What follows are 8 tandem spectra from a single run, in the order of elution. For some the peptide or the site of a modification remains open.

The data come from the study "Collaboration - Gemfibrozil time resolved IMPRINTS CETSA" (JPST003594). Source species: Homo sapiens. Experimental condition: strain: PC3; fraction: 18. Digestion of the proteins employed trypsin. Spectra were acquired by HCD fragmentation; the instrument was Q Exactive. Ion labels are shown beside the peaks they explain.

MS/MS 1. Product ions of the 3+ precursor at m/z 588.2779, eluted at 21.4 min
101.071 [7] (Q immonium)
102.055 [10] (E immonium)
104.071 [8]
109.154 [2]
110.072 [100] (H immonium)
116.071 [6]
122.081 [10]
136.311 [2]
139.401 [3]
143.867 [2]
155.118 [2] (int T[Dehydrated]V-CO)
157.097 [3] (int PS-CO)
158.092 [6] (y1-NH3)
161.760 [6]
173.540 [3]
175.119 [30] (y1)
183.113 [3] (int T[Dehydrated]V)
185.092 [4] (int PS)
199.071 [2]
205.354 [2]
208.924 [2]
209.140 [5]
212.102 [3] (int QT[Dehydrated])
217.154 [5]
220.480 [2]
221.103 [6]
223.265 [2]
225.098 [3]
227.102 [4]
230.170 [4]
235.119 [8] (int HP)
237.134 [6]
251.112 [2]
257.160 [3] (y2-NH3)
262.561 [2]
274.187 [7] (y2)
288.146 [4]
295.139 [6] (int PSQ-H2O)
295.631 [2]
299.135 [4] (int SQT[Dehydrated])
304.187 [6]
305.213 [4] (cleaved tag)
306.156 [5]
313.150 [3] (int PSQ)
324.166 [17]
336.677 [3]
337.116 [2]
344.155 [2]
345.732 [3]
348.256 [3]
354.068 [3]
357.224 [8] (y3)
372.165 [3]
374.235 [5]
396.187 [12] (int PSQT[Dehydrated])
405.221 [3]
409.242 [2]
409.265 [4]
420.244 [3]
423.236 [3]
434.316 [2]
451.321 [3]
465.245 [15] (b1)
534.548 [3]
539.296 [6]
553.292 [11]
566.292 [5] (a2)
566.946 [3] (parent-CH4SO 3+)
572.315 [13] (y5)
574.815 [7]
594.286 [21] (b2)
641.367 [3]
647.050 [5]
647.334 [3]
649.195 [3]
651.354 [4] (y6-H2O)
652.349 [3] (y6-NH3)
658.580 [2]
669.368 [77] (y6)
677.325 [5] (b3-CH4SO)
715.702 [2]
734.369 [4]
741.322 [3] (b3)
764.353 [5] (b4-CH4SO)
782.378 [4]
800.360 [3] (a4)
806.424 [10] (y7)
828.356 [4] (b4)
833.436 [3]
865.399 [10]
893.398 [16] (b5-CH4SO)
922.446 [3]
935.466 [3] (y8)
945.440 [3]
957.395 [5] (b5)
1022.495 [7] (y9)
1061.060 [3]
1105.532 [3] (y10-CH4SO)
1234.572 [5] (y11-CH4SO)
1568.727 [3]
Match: [TMTpro]-C[Carbamidomethyl]EM[Oxidation]SEHPSQT[Dehydrated]VR
Match confidence: more likely than not, 80%
Other possibilities: [TMTpro]-C[Carbamidomethyl]EM[Oxidation]SEHPS[Dehydrated]QTVR [less likely, 5%]
Localization is not certain.

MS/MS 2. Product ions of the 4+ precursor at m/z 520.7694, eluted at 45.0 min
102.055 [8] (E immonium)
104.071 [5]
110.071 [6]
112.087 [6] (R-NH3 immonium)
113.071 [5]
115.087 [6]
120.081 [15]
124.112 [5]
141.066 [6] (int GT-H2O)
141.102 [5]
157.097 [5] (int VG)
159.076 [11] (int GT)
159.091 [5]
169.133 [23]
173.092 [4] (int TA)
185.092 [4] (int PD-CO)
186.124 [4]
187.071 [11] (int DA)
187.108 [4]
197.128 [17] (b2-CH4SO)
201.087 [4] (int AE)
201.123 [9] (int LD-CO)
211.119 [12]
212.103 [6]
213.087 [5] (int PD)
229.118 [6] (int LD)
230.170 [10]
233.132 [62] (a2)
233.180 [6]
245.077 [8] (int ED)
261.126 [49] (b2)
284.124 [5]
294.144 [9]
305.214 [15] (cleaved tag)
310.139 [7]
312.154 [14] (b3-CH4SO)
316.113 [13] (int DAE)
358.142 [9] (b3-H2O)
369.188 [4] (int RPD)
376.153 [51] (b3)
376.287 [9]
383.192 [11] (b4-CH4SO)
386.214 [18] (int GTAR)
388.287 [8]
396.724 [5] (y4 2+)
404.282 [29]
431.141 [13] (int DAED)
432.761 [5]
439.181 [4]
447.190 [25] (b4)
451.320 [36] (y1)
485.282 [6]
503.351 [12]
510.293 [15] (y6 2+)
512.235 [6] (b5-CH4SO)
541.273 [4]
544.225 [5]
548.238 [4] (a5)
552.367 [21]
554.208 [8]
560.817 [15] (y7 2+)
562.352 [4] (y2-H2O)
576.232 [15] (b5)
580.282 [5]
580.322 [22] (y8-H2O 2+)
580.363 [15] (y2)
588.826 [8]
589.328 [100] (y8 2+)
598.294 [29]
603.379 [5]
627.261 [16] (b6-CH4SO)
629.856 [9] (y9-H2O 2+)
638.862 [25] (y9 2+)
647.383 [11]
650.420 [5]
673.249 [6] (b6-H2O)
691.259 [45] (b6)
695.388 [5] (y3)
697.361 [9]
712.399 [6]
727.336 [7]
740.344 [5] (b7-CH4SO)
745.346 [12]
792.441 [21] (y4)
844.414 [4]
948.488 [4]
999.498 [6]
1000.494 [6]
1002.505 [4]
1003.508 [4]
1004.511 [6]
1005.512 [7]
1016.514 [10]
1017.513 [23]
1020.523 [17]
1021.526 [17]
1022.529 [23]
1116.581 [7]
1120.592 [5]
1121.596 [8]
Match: M[Oxidation]LDAEDIVGTARPDEK[TMTpro]
Match confidence: almost certain, 99%

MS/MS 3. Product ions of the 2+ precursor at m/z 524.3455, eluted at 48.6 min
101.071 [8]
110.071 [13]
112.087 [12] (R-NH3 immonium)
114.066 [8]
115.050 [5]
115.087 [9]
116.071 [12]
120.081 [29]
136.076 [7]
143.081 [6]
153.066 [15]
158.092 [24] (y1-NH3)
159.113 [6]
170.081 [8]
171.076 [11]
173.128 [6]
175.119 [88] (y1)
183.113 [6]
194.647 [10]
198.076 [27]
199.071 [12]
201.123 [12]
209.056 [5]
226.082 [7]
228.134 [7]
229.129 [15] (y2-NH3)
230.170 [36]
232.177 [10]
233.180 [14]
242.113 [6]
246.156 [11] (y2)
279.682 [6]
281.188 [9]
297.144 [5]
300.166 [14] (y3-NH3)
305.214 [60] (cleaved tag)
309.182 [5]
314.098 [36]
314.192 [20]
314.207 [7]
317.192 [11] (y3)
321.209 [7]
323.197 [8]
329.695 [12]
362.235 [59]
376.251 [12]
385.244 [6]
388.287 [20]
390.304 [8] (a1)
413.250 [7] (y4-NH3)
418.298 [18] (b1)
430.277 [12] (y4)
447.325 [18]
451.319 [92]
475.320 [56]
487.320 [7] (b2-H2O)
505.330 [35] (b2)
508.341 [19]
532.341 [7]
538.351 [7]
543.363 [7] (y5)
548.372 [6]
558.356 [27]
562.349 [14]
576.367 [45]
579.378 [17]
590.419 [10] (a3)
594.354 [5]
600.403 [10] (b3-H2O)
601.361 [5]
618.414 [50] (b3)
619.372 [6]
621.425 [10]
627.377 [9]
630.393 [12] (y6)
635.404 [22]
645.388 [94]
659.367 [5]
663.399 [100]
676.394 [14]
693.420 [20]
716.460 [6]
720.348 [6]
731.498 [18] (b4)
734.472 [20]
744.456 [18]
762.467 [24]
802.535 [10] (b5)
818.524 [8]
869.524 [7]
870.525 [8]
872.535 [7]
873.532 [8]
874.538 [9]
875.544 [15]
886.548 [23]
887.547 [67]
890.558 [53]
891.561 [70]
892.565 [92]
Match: [TMTpro]-LSIIAAR
Match confidence: almost certain, 98%

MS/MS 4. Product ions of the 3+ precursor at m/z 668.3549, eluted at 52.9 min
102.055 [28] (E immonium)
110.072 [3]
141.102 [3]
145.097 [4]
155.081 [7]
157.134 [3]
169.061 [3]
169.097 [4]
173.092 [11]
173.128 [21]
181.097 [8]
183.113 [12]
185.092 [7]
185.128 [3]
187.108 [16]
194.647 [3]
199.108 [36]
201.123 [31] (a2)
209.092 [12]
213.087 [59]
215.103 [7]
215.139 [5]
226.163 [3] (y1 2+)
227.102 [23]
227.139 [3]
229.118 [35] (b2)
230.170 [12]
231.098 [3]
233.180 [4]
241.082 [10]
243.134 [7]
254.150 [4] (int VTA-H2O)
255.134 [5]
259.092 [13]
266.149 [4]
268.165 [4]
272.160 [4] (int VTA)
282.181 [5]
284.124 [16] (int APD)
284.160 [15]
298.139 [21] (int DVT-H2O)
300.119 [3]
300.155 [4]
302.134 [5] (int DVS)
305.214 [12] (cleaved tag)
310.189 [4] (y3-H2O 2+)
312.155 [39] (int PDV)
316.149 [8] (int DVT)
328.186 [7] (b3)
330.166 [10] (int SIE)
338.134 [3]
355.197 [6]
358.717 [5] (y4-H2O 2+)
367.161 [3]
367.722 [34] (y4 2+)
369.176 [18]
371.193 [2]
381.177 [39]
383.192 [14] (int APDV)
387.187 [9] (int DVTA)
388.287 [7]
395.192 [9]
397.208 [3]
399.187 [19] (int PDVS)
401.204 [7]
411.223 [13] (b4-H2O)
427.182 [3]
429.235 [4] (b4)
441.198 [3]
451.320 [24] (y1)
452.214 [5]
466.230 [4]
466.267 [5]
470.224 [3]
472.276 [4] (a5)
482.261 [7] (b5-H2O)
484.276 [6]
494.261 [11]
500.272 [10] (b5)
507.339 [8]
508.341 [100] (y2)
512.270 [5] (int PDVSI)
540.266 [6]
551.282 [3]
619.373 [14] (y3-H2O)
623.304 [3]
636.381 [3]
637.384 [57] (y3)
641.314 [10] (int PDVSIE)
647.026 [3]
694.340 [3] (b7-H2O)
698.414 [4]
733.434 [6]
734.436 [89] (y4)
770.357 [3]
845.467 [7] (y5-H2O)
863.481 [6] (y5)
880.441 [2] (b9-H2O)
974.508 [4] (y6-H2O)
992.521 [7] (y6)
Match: IDVTAPDVSIEEPEGK[TMTpro]
Match confidence: almost certain, 99%

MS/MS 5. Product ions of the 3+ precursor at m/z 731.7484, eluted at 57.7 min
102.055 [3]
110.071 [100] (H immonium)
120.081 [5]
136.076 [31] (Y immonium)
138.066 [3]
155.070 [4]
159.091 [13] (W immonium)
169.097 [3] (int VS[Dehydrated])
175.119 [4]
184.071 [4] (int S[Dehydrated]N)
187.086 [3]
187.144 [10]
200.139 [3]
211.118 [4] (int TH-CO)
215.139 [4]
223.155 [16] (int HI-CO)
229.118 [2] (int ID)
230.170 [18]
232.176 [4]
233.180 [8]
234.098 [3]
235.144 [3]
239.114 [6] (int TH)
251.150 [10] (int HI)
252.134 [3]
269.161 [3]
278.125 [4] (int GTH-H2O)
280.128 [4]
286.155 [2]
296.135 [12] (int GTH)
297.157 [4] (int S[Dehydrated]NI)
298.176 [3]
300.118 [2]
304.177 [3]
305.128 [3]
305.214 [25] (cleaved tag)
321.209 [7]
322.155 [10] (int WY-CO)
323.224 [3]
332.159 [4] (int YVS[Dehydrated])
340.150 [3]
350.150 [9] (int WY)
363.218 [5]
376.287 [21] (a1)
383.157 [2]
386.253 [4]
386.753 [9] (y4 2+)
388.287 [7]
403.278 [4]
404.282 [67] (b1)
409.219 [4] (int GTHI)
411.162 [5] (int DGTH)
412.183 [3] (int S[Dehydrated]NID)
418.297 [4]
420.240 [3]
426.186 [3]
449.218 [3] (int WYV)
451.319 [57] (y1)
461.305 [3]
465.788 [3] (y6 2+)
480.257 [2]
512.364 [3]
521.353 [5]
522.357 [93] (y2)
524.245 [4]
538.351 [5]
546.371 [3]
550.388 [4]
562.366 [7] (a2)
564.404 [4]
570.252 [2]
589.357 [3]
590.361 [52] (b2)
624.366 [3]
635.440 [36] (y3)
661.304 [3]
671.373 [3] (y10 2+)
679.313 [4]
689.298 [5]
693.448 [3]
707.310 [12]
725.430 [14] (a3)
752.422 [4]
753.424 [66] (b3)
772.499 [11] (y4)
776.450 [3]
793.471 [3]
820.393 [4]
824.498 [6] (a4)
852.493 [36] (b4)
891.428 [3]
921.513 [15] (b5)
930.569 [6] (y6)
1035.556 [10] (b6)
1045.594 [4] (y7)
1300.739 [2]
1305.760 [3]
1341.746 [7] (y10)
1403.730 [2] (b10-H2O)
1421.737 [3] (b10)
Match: [TMTpro]-VWYVS[Dehydrated]NIDGTHIAK[TMTpro]
Match confidence: highly likely, 90%

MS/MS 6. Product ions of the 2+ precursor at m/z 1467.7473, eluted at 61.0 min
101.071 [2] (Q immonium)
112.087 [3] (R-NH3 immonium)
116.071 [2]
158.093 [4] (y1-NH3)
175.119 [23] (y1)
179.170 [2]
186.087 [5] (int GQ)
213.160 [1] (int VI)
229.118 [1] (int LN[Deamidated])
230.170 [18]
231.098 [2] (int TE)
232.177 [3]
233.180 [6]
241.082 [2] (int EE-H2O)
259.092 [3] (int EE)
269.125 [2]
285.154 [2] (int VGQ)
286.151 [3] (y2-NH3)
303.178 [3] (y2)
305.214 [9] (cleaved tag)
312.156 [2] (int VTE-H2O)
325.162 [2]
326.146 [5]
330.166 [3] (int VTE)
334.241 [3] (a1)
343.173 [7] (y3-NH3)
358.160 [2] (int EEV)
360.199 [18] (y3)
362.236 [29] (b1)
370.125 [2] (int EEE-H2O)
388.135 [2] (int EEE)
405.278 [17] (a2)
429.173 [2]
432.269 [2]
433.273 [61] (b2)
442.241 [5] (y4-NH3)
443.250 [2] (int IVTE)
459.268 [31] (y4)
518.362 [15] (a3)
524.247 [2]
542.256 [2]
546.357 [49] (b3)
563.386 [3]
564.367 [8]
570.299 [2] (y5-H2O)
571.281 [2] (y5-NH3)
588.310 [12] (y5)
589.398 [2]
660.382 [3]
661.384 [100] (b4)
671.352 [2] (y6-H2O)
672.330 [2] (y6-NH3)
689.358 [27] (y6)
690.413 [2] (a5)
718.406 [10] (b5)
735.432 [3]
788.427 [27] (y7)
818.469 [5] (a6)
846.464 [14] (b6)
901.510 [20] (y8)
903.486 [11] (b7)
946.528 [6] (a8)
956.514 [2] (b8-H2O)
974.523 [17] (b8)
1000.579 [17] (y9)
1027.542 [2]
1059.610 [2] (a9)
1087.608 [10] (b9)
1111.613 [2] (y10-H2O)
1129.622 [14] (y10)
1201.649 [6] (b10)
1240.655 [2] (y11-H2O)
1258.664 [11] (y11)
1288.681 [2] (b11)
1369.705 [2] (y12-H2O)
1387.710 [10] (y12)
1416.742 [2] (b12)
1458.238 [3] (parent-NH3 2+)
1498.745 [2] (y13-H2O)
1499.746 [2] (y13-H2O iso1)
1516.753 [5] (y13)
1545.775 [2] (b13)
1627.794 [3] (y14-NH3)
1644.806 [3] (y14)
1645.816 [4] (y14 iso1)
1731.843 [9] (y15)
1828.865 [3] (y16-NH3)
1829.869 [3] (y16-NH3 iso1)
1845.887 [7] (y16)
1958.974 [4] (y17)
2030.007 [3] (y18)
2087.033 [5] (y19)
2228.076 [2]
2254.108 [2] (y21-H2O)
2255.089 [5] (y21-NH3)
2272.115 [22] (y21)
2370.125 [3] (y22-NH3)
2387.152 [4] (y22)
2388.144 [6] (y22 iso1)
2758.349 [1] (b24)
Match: [TMTpro]-GALN[Deamidated]GQGALNSQEEEEVIVTEVGQR at M+2
Match confidence: highly likely, 90%

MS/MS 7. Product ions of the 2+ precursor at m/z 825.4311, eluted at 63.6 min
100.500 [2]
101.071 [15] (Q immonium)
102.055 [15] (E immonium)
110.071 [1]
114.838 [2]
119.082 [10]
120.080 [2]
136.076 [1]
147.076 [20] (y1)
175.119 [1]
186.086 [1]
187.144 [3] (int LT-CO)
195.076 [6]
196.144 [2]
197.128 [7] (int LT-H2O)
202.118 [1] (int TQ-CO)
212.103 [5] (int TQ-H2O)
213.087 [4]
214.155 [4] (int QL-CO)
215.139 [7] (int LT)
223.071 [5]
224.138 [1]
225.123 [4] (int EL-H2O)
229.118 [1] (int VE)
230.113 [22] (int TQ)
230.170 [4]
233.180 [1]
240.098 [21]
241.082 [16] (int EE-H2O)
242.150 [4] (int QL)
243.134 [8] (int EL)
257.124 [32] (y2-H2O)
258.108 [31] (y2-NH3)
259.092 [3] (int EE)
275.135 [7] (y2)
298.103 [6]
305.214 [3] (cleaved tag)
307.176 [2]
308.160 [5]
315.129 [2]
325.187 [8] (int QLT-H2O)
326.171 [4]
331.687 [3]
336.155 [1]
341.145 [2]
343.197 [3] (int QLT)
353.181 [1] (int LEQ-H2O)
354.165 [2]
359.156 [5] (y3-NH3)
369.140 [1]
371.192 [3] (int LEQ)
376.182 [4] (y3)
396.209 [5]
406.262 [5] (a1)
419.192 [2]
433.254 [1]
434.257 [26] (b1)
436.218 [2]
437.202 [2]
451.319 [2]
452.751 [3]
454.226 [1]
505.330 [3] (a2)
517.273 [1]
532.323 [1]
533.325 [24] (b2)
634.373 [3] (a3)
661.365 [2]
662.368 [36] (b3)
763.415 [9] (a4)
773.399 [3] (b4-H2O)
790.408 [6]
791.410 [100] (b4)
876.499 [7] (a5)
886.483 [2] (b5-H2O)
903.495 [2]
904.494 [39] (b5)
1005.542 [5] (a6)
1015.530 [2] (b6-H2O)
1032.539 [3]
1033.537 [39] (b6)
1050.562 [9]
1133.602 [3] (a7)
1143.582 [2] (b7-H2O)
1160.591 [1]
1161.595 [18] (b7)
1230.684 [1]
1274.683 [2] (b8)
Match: [TMTpro]-EVEELEQLTQQ
Match confidence: almost certain, 99%

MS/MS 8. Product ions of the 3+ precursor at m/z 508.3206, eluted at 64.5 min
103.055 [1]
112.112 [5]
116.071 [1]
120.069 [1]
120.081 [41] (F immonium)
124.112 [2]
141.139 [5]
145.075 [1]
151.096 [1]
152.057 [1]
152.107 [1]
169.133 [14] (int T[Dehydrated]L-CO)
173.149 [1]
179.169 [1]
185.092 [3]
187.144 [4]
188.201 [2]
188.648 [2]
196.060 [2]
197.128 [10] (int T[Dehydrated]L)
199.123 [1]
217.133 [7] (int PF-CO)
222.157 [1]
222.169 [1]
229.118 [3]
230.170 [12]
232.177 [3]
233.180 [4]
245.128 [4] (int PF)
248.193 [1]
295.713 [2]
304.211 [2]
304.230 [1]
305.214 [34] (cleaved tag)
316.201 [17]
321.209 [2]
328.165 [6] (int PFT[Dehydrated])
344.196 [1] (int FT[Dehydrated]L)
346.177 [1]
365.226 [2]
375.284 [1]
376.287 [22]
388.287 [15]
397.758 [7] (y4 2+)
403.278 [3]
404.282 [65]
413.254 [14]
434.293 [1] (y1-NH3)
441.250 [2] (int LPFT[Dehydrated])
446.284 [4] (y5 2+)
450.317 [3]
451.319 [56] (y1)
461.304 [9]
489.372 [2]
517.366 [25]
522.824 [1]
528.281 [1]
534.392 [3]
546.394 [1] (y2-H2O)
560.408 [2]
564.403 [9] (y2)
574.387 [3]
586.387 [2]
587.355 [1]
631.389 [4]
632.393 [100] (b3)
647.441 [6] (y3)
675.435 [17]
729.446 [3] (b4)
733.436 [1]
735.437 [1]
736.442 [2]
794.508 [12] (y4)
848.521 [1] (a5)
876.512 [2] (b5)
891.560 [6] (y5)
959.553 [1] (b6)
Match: [TMTpro]-DVLPFT[Dehydrated]LK[TMTpro]
Match confidence: highly likely, 85%
Other possibilities: another sequence or form [less likely, 15%]